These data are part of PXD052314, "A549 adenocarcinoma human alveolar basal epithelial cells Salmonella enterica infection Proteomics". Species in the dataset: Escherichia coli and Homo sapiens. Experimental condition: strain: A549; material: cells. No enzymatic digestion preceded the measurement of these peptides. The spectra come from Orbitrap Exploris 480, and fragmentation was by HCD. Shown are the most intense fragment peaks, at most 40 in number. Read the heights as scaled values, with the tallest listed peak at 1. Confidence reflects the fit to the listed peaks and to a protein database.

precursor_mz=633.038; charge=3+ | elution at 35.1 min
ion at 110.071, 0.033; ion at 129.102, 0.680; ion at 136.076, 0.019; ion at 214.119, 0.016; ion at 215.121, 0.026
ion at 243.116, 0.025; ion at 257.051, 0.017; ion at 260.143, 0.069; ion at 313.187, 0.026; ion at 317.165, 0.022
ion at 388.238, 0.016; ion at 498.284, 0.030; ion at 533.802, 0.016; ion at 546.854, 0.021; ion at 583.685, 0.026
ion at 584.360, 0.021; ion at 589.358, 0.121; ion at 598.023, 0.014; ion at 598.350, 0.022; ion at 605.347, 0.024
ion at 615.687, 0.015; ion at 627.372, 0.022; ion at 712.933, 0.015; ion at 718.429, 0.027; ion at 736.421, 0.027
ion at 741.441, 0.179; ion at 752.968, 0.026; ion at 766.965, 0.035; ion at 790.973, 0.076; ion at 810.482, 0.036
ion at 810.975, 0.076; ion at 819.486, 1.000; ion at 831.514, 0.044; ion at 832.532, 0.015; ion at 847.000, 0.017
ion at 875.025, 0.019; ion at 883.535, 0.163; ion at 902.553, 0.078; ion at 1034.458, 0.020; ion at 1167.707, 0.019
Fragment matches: 605.347 y5, 718.429 y6 +I, 831.514 y7 +L, 902.553 y8 +A, 1167.707 y10 +HK, 584.360 y10^2+, 712.933 y12^2+ +TR, 741.441 y13^2+ +G, 790.973 y14^2+ +V, 819.486 y15^2+ +G, 883.535 y16^2+ +K, 589.358 y16^3+, 260.143 b2 +MK, 317.165 b3 +G, 498.284 b9^2+, 533.802 b10^2+ +A, 847.000 b15^2+, 810.482 y15-18^2+, 810.975 y15-17^2+, 875.025 y16-17^2+, 243.116 b2-17, 214.119 internal-GVG, 110.071 Imm-H
Rank 1: MKGVGTRHKALIRIMVS
Assignment confidence: 99%
Mods: none
Molecular formula: C82H149N27O20S2
Theoretical neutral mass: 1896.0914 Da
Share of listed intensity explained: 67%
Bonds covered: 11 of 16
Species: Homo sapiens